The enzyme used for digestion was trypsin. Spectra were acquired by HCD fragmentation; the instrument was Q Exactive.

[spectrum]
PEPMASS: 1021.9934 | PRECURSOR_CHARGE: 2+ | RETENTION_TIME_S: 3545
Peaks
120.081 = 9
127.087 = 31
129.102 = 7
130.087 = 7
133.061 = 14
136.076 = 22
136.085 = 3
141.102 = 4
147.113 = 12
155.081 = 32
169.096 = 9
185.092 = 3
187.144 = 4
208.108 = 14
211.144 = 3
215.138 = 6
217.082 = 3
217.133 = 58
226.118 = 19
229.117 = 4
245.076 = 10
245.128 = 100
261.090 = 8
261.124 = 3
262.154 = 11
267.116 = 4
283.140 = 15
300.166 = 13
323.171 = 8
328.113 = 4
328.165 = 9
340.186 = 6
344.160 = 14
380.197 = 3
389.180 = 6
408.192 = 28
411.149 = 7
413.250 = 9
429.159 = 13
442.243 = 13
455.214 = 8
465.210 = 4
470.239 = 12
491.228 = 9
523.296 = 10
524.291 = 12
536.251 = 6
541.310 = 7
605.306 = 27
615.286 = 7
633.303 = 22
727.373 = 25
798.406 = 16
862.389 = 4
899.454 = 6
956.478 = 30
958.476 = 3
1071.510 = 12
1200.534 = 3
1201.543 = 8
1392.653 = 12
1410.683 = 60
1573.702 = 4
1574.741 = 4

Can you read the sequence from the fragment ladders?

The 2+ precursor ion, m/z 1021.9934, has neutral mass 2041.972 Da.

y series from the C-terminal end, starting value H2O + H+ (19.018):
y1 147.113: +128.095 = K
y2 300.166: +153.053 = H(+15.99)
y3 413.250: +113.084 = L/I
y4 541.310: +128.060 = Q
y ion 727.373: +186.063 = a gap, perhaps W, or A + D, or E + G
y ion 798.406: +71.033 = A
y ion 899.454: +101.048 = T
y ion 956.478: +57.024 = G
y ion 1071.510: +115.032 = D
y ion 1410.683: +339.173 = an open gap
Mass difference, last y ion to MH+: 632.30 = an open gap

b ions in order from the N-terminus, measured from a proton (1.007):
b2 155.081: +154.074 = a gap, perhaps G + P
b3 226.118: +71.037 = A
b4 323.171: +97.053 = P
b5 470.239: +147.068 = F
b6 633.303: +163.064 = Y

Combined: (154.074 Da)APFY(339.173 Da)DGTA(186.063 Da)QLH[Oxidation]K. These steps give only the mass of each gap. Each L may be isoleucine.

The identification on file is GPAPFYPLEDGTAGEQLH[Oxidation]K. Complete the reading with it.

GP weighs 154.074, for the gap of 154.074.
PLE weighs 339.179, for the gap of 339.173.
GE weighs 186.064, for the gap of 186.063.
Total: 2041.975 Da calculated, 2041.972 Da from the precursor.

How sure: 0.90
Fragment annotation:
120.081: immonium F
127.087: a2
129.102: y1-H2O
130.087: y1-NH3
136.076: immonium Y
141.102: internal PA-CO
147.113: y1
155.081: b2
169.096: internal PA
208.108: b3-H2O
211.144: internal PL
217.082: internal ED-CO
217.133: internal PF-CO
226.118: b3
245.076: internal ED
245.128: internal PF
261.124: internal YP
283.140: y2-NH3
300.166: y2
323.171: b4
340.186: internal PLE
408.192: internal PFY
413.250: y3
442.243: a5
455.214: internal PLED
470.239: b5
523.296: y4-H2O
536.251: y10 2+
541.310: y4
605.306: a6
615.286: b6-H2O
633.303: b6
727.373: y6
798.406: y7
899.454: y8
956.478: y9
1071.510: y10
1410.683: y13